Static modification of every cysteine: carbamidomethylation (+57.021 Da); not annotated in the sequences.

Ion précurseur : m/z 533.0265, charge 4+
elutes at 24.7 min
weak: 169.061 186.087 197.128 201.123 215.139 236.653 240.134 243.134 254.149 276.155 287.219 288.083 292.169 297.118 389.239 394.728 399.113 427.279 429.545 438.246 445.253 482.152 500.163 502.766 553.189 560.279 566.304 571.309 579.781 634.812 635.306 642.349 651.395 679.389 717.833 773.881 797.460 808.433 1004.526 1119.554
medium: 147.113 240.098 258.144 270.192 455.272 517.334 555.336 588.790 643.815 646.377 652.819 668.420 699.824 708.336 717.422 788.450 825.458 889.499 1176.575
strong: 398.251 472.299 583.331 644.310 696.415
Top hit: RLQGQLEQGDDTAAEKLEK (confidence 99%)
Formula: C88H149N27O34
Monoisotopic mass: 2128.0760 Da
Share of listed intensity explained: 78%
Bond coverage: 16 of 18
Protein's organism: Mus musculus
Measured neutral mass: 2128.077 Da
Marked peaks:
- 147.113: y1
- 186.087: int. QG
- 215.139: int. LE-CO
- 243.134: int. LE
- 258.144: y2-H2O
- 270.192: b2
- 276.155: y2
- 288.083: int. GDD
- 292.169: b5²⁺
- 389.239: y3
- 394.728: y7²⁺
- 398.251: b3
- 427.279: a4
- 438.246: b4-NH3
- 445.253: y8²⁺
- 455.272: b4
- 502.766: y9²⁺
- 517.334: y4
- 555.336: a5
- 560.279: y10²⁺
- 566.304: b5-NH3
- 579.781: y11-H2O²⁺
- 583.331: b5
- 588.790: y11²⁺
- 643.815: y12-H2O²⁺
- 644.310: y12-NH3²⁺
- 646.377: y5
- 652.819: y12²⁺
- 668.420: a6
- 679.389: b6-NH3
- 696.415: b6
- 708.336: y13-H2O²⁺
- 773.881: y14²⁺
- 788.450: y7
- 797.460: a7
- 808.433: b7-NH3
- 825.458: b7
- 889.499: y8
- 1004.526: y9
- 1119.554: y10
- 1176.575: y11

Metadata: Taxonomy: Mus musculus. Streptavidin bead pull-down of biotinylated proteins from TurboID-MFN2 expressing cells; LC-MS/MS on Q Exactive. Peptides were generated by digestion with trypsin. Run on Q Exactive, fragmented with HCD.